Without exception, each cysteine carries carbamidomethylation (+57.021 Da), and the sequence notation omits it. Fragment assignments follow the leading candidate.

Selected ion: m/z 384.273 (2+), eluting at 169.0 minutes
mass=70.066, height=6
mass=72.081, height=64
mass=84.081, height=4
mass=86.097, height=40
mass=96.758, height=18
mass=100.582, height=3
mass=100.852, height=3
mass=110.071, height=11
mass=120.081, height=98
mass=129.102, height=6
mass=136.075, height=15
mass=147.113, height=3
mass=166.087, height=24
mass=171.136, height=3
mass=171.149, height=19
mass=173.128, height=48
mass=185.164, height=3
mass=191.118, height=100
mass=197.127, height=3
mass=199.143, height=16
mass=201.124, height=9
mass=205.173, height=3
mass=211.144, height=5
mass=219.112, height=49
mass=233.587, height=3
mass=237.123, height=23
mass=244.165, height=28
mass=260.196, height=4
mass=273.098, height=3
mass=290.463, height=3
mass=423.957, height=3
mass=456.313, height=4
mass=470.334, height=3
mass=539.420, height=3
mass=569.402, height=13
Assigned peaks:
m/z 147.11: y1 +K
m/z 260.20: y2 +I
m/z 470.33: y4 +PL
m/z 569.40: y5 +V
m/z 199.14: b2 +VV
m/z 129.10: y1-H2O
m/z 171.15: a2
m/z 70.07: immonium P
m/z 72.08: immonium V
m/z 84.08: immonium K-NH3
m/z 86.10: immonium L/I
Assignment: VVVPLIK
Probability: 95%
Lower-ranked matches: none found
Modified residues: none; Molecular formula: C38H70N8O8; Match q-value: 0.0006; From protein: Cytochrome P450 (TRIADDRAFT_56208, B3RXH2); Observed mass: 766.531 Da; Order not shown by the fragments: P4-L5

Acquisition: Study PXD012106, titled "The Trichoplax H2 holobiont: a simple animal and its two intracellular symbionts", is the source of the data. The material is from Trichoplax sp. H2. Sample details: material: whole animals. The peptides come from proteins digested with trypsin. For these measurements the instrument was Q Exactive and fragmentation was done by HCD.